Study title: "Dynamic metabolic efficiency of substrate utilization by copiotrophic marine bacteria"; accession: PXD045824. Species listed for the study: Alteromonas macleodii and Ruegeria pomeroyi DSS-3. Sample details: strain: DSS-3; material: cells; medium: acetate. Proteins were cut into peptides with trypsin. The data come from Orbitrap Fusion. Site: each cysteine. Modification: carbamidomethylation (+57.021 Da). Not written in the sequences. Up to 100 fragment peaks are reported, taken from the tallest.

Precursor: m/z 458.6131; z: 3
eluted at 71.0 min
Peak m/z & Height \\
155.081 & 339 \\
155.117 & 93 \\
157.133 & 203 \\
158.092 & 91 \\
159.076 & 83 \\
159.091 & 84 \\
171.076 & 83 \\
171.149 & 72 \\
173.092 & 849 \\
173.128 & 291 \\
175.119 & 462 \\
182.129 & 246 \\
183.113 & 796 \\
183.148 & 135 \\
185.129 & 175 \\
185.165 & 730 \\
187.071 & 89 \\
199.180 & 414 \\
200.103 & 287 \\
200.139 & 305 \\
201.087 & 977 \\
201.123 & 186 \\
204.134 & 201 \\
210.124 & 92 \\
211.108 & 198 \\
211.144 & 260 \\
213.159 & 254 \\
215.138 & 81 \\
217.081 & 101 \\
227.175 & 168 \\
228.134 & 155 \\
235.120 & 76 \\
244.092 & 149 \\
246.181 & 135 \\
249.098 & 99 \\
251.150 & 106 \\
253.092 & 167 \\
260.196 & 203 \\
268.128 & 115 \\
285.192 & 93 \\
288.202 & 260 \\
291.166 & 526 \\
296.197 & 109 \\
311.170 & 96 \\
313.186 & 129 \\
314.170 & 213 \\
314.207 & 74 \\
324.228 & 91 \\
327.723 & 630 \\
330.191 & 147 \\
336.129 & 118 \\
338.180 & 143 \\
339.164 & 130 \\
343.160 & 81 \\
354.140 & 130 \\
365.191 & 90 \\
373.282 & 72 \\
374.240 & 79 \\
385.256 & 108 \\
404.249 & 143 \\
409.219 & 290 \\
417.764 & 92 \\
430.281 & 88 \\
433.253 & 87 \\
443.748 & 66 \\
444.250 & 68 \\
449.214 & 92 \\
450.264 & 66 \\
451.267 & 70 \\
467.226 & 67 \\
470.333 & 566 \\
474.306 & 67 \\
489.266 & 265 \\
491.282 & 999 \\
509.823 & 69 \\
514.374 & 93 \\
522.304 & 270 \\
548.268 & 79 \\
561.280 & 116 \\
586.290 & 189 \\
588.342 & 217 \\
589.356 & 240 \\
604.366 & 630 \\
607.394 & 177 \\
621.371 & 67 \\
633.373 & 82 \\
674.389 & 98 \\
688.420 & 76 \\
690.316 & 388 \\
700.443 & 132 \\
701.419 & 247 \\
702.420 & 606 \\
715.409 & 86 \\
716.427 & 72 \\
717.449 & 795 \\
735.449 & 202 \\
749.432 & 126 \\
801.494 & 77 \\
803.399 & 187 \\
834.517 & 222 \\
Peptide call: QVGAALVQHPLIK
Reliability: firm
Competing matches: -
PTMs: none | Error: -1.2 ppm | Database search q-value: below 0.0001 | Measured neutral mass: 1372.817 Da | Order taken from the database: Q1-V2, G3-A4, I12-K13
Fragment assignments:
200.14 → a2
210.12 → b2-H2O
211.11 → b2-NH3
228.13 → b2
260.20 → y2
268.13 → b3-NH3
338.18 → b4-H2O
339.16 → b4-NH3
373.28 → y3
409.22 → b5-H2O
417.76 → y7^2
443.75 → b9-H2O^2
444.25 → b9-H2O^2+i
470.33 → y4
474.31 → y8^2
509.82 → y9^2
522.30 → b6-H2O
607.39 → y5
621.37 → b7-H2O
735.45 → y6
749.43 → b8-H2O
834.52 → y7
Another precursor seems to contribute: AELISLSGK/2 at m/z 459.27, with b2 201.09, y2 204.13, y3 291.17, b3 314.17, y4 404.25, y5 491.28, y6 604.37, y7 717.45